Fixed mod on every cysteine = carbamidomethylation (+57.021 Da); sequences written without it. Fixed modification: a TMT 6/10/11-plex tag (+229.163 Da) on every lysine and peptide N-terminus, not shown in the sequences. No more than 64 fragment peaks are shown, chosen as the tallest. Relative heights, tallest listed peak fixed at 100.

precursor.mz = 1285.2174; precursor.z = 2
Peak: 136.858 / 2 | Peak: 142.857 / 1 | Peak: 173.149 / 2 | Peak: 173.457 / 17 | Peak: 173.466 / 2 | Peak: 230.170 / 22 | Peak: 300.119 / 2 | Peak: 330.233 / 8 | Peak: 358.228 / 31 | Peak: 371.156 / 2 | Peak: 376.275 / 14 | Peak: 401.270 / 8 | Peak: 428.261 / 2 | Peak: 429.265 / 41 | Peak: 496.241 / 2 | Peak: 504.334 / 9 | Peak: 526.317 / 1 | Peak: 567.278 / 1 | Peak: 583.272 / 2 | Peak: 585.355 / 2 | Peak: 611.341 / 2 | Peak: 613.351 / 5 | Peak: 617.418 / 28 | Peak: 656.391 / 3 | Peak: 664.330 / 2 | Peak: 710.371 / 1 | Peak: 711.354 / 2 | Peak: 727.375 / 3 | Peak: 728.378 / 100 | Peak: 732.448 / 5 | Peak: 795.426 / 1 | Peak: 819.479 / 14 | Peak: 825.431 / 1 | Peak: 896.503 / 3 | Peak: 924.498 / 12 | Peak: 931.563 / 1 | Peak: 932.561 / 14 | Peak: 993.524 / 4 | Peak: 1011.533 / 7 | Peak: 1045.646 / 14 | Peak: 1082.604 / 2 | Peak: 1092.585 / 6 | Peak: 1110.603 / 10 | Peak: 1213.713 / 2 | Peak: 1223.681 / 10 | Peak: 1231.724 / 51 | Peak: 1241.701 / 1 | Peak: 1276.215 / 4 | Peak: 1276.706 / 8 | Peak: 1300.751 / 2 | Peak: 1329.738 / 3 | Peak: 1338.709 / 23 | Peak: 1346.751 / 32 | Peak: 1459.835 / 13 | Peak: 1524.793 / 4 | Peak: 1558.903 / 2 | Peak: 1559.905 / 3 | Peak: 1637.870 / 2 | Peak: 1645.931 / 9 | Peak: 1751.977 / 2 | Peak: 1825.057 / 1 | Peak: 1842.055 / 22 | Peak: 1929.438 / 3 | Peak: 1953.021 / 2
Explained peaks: 376.275 y(1), 504.334 y(2), 617.418 y(3), 732.448 y(4), 819.479 y(5), 932.561 y(6), 1045.646 y(7), 1231.724 y(8), 1346.751 y(9), 1459.835 y(10), 1558.903 y(11), 1645.931 y(12), 1842.055 y(14), 358.228 b(1), 429.265 b(2), 526.317 b(3), 613.351 b(4), 728.378 b(5), 825.431 b(6), 924.498 b(7), 1011.533 b(8), 1110.603 b(9), 1223.681 b(10), 1338.709 b(11), 1524.793 b(12), 1637.870 b(13), 1953.021 b(16), 1213.713 y(8)-H2O, 710.371 b(5)-H2O, 711.354 b(5)-NH3, 993.524 b(8)-H2O, 1092.585 b(9)-H2O, 330.233 a(1), 401.270 a(2), 585.355 a(4), 896.503 a(7), 1082.604 a(9), 1276.215 prec-H2O²⁺, 1276.706 prec-NH3²⁺, 300.119 int PSD, 371.156 int APSD, 496.241 int PSDPV, 583.272 int PSDPVS, 611.341 int PVSVLN(+0.98), 230.170 tag ion, 1559.905 y(11) M+1
Best hit: QAPSDPVSVLN(+0.98)WLLSDLQK (99%)
Modifications: deamidation on N11
Calculated mass: 2568.4205 Da
Mass error: -0.1 ppm
Explained intensity: 92%
Bonds covered: 18 of 18
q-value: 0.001
Source protein: A-kinase anchor protein 4 (AKAP4, Q5JQC9)
Organism: Homo sapiens
Order taken from the database: none

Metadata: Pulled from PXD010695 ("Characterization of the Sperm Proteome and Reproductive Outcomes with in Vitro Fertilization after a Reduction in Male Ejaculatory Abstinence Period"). Species: Homo sapiens. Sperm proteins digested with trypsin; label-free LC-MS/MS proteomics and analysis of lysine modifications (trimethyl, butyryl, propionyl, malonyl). Experimental condition: material: sperm from semen; clinical group: normal. Peptides were produced with trypsin as the protease. For these measurements the instrument was Orbitrap Fusion and fragmentation was done by HCD.